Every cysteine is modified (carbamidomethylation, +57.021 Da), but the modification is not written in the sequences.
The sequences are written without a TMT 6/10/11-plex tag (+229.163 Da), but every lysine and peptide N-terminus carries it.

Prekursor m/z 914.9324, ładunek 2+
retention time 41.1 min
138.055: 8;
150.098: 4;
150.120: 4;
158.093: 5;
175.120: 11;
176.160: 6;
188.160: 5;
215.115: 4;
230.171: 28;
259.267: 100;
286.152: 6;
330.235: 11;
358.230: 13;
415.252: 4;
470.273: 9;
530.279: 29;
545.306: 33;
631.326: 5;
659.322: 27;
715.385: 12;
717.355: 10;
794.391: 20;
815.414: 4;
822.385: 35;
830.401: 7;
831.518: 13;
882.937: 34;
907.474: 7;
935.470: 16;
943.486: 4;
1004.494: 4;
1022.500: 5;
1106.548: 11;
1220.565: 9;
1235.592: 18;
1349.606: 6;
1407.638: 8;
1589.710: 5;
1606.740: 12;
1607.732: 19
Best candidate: QGDEYISM(+15.99)DEIAGR
Conf.: 0.99
Modified residues: oxidation on M8 | Molecular formula: C73[13C]4H122N19[15N]O29S | Calculated mass: 1827.8512 Da | Error: -0.5 ppm | Share of listed intensity explained: 63% | Bond coverage: 9 of 13 | Observed mass: 1827.850 Da
Ions assigned: 175.120 [y1], 545.306 [y5], 358.230 [b1], 415.252 [b2], 530.279 [b3], 659.322 [b4], 822.385 [b5], 935.470 [b6], 1022.500 [b7], 158.093 [y1-NH3], 215.115 [y2-NH3], 286.152 [y3-NH3], 830.401 [y8-CH4SO], 943.486 [y9-CH4SO], 1106.548 [y10-CH4SO], 1235.592 [y11-CH4SO], 1407.638 [y13-CH4SO], 1004.494 [b7-H2O], 1220.565 [b9-CH4SO], 1349.606 [b10-CH4SO], 330.235 [a1], 631.326 [a4], 794.391 [a5], 907.474 [a6], 882.937 [prec-CH4SO 2+], 230.171 [tag ion]

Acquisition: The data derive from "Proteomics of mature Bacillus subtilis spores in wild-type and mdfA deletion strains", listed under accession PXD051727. The specimen is from Bacillus subtilis PY79. The peptides result from digestion with trypsin. Instrument for these spectra: Orbitrap Fusion.